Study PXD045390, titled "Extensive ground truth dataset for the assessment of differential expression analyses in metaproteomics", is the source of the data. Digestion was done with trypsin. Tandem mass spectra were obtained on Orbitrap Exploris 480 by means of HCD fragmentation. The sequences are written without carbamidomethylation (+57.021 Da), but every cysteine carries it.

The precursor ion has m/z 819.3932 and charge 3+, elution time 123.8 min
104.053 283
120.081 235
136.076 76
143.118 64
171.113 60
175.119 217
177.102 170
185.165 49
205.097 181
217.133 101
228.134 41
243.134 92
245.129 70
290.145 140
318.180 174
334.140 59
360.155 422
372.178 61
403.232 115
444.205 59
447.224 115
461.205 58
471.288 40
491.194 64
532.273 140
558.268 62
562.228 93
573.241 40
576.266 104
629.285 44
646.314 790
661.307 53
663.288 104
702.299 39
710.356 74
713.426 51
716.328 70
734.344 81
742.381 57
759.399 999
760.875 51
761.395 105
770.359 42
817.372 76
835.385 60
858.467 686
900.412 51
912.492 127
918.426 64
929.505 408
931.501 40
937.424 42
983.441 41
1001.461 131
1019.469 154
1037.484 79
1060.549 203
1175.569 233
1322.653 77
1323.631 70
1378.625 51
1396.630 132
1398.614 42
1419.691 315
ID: GFIEEGTTTTPFDMAVLNELDR
Assignment confidence: 99%
Next best: n/a
Modifications: none | Chemical formula: C107H166N26O38S | Monoisotopic mass: 2455.1577 Da | Share of listed intensity explained: 86% | Neutral mass: 2455.158 Da | Stretches of unproven order: G1-F2, G6-T7
Assignments: 104.053 imm(M), 120.081 imm(F), 143.118 int AV-CO, 171.113 int AV, 175.119 y1, 177.102 a2, 205.097 b2, 217.133 int PF-CO, 228.134 int LN, 243.134 int IE, 245.129 int PF, 290.145 y2, 318.180 b3, 360.155 int PFD, 372.178 int IEE, 403.232 y3, 447.224 b4, 461.205 int TPFD, 491.194 int PFDM, 532.273 y4, 576.266 b5, 629.285 y5-NH3, 646.314 y5, 710.356 y12++, 716.328 b7-H2O, 734.344 b7, 742.381 y6-NH3, 759.399 y6, 760.875 y13++, 817.372 b8-H2O, 835.385 b8, 858.467 y7, 912.492 y8-NH3, 918.426 b9-H2O, 929.505 y8, 1019.469 b10-H2O, 1037.484 b10, 1060.549 y9, 1175.569 y10, 1322.653 y11, 1378.625 b13-H2O, 1396.630 b13, 1419.691 y12